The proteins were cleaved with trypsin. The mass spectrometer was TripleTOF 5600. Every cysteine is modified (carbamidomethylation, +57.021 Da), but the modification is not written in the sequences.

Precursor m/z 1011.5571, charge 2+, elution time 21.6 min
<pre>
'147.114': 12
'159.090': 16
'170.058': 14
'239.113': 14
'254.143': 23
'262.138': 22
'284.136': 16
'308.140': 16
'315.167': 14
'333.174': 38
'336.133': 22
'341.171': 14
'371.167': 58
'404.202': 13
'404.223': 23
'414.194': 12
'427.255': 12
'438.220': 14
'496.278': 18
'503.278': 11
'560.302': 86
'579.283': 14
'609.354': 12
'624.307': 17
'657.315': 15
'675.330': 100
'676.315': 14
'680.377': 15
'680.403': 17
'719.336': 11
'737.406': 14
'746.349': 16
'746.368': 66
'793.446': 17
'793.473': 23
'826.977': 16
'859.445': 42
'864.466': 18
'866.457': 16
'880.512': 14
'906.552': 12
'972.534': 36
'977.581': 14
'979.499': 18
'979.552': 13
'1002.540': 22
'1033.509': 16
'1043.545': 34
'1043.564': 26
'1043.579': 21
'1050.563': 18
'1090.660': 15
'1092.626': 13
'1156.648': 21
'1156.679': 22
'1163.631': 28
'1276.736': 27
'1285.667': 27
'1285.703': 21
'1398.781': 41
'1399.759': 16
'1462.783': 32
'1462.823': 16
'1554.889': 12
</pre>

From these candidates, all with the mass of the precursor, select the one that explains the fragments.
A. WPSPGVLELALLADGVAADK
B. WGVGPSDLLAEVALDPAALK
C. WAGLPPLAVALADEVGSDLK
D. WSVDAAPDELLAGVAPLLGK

Chosen: A (WPSPGVLELALLADGVAADK). Count the b and y ions that match: 23 for A, 1 for B, 1 for C and 1 for D.

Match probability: 0.99
What each peak is: 147.114 = y1, 159.090 = imm. W, 262.138 = y2, 284.136 = b2, 315.167 = y3-H2O, 333.174 = y3, 371.167 = b3, 427.255 = int(LELA), 496.278 = int(PGVLE), 503.278 = y5, 560.302 = y6, 624.307 = b6, 657.315 = y7-H2O, 675.330 = y7, 737.406 = b7, 746.368 = y8, 859.445 = y9, 866.457 = b8, 972.534 = y10, 1002.540 = precursor-H2O^2, 1043.579 = y11, 1050.563 = b10, 1156.648 = y12, 1163.631 = b11, 1276.736 = b12, 1285.703 = y13, 1398.781 = y14, 1462.783 = b14, 1554.889 = y16